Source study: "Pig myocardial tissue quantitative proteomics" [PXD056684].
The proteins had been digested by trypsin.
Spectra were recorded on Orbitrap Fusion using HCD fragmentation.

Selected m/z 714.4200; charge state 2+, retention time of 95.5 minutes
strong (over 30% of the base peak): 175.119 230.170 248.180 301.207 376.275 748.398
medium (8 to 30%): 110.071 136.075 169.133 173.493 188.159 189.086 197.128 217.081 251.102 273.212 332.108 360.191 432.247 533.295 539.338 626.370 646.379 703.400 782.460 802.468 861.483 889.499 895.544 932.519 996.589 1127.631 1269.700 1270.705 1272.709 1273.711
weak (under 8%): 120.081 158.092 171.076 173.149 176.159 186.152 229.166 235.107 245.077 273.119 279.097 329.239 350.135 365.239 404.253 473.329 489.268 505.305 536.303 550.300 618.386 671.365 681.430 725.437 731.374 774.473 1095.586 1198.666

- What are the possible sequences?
  [+229.1629]-AMTLGVSYK[+229.1629]
ID confidence: 99%

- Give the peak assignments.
  376.275 -> y1 +K[+229.1629]; 539.338 -> y2 +Y; 626.370 -> y3 +S; 725.437 -> y4 +V; 782.460 -> y5 +G; 895.544 -> y6 +L; 996.589 -> y7 +T; 1127.631 -> y8 +M; 301.207 -> b1 +[+229.1629]-A; 432.247 -> b2 +M; 533.295 -> b3 +T; 646.379 -> b4 +L; 703.400 -> b5 +G; 802.468 -> b6 +V; 889.499 -> b7 +S; 273.212 -> a1; 404.253 -> a2; 505.305 -> a3; 618.386 -> a4; 774.473 -> a6; 136.075 -> immonium Y; 230.170 -> cleaved tag

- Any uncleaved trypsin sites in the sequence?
  None were missed.

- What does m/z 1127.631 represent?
  m/z 1127.631 is assigned as y8, that is, the last 8 residues (MTLGVSYK), charge 1+.

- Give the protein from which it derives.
  Titin (A0A480SN35), residues 11148 to 11156; the same sequence is also encoded elsewhere (other genes: 19).